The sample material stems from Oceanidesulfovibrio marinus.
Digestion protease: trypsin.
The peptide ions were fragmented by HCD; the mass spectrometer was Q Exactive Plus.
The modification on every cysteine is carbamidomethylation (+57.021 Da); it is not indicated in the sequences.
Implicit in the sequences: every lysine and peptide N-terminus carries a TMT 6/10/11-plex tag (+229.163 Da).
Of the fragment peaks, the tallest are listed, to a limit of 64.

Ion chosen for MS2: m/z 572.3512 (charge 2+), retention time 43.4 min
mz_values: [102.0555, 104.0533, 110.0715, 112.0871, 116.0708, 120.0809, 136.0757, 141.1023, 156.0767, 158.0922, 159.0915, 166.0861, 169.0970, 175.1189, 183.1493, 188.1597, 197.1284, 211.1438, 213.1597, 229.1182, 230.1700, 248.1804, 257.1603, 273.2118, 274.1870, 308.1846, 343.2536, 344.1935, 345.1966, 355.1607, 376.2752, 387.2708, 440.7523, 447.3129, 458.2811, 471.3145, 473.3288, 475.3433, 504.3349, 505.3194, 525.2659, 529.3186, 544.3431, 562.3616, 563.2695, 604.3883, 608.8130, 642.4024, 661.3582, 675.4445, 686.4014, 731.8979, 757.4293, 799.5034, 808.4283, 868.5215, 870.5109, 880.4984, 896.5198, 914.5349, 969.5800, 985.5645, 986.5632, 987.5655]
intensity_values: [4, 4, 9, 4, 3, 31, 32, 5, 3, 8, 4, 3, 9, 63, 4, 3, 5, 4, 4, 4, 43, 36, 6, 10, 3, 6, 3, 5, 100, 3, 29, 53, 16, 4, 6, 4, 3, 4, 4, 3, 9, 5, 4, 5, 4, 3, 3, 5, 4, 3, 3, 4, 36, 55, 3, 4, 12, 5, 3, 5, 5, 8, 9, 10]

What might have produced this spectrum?
N[+0.9840]LALDLVR 99%

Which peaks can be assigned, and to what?
112.0871 = immonium R-NH3, 158.0922 = y1-NH3, 175.1189 = y1, 213.1597 = int LV, 229.1182 = int LD, 230.1700 = intact tag, 257.1603 = y2-NH3, 274.1870 = y2, 345.1966 = b1, 387.2708 = y3, 458.2811 = b2, 529.3186 = b3, 642.4024 = b4, 757.4293 = b5, 799.5034 = y7, 870.5109 = b6, 969.5800 = b7

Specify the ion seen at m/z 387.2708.
The peak at m/z 387.2708 comes from y3, that is, the last 3 residues (LVR), charge 1+.

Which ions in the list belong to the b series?
b1, b2, b3, b4, b5, b6 and b7.

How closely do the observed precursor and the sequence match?
The m/z calculates to 572.3504, so the error is +1.4 ppm.